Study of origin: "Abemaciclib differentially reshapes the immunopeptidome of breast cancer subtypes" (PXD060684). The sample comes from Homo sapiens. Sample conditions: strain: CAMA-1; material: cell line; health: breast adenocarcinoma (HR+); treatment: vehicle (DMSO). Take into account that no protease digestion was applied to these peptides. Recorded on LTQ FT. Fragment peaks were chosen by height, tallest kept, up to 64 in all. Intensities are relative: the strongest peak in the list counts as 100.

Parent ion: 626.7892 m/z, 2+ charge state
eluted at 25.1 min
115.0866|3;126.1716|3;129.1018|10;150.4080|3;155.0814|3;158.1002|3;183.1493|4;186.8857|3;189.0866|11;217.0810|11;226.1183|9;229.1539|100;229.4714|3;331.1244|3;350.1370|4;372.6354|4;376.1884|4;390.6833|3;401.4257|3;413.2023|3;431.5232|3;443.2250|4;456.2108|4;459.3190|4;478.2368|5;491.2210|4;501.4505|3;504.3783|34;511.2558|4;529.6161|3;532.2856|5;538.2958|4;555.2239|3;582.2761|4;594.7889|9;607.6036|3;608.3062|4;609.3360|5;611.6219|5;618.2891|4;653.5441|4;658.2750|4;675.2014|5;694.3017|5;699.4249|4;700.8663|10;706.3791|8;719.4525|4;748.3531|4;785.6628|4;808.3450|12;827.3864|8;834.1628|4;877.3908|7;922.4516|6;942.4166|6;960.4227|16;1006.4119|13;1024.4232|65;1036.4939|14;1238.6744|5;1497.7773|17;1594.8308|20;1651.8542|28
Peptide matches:
1) SENSEKTTM(+15.99)PL: 0.99
Modifications: oxidation on M9
Elemental formula: C50H85N13O22S
Monoisotopic mass: 1251.5653 Da
Error: -1.1 ppm
Bond coverage: 5 of 10
Protein match: Alpha-S1-casein (CSN1S1, P02662)
Location: 203-213
Species: Bos taurus
Peak identities: [(189.0866, "a(2)"), (217.0810, "b(2)"), (229.1539, "y(2)"), (331.1244, "b(3)"), (350.1370, "int. TTM(+15.99)"), (376.1884, "y(3)"), (594.7889, "p-CH4SO²⁺"), (706.3791, "y(6)"), (877.3908, "b(8)"), (922.4516, "y(8)"), (960.4227, "b(9)-CH4SO"), (1006.4119, "b(9)-H2O"), (1024.4232, "b(9)"), (1036.4939, "y(9)")]